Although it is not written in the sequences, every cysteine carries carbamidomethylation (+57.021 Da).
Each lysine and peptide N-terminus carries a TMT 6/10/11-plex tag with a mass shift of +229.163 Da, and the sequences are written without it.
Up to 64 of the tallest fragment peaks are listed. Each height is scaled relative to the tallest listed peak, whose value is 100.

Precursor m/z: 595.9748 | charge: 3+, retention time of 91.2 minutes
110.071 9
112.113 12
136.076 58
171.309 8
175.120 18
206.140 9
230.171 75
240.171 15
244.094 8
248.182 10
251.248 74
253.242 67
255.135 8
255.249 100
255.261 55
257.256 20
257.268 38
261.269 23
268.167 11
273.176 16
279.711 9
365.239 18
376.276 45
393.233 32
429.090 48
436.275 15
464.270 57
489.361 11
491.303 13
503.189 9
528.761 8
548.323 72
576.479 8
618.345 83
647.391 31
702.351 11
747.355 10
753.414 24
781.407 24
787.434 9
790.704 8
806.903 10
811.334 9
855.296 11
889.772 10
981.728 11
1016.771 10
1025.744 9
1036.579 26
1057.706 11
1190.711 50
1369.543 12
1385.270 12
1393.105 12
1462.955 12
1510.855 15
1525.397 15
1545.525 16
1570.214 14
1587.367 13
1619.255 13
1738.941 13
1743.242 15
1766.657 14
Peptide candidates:
1. YAPGYNEDVGDK - confident, 99%
PTMs: only the fixed ones; Elemental formula: C74[13C]8H122N16[15N]2O26; Calculated monoisotopic mass: 1784.8987 Da; Share of listed intensity explained: 36%; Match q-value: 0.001; Source protein: NADH dehydrogenase [ubiquinone] 1 alpha subcomplex subunit 10, mitochondrial (A0A3Q2E5M2); Measured neutral mass: 1784.903 Da
Identified fragments:
376.276: y1
491.303: y2
548.323: y3
647.391: y4
393.233: b1
464.270: b2
618.345: b4
781.407: b5
365.239: a1
436.275: a2
753.414: a5
136.076: immonium Y
230.171: whole tag

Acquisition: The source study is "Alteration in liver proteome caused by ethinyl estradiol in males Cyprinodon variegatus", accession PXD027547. The sample was prepared from Cyprinodon variegatus. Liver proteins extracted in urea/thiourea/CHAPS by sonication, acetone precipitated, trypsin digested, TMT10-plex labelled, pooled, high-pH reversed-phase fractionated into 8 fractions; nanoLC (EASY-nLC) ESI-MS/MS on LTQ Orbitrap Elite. Sample details: run type: fraction series; material: liver; sex: male; TMT mix: 5 ethinyl estradiol 100 ng/L pools and 5 solvent control (DMSO) pools; time: 7 days exposure. Digestion: trypsin. These spectra were measured on LTQ Orbitrap Elite.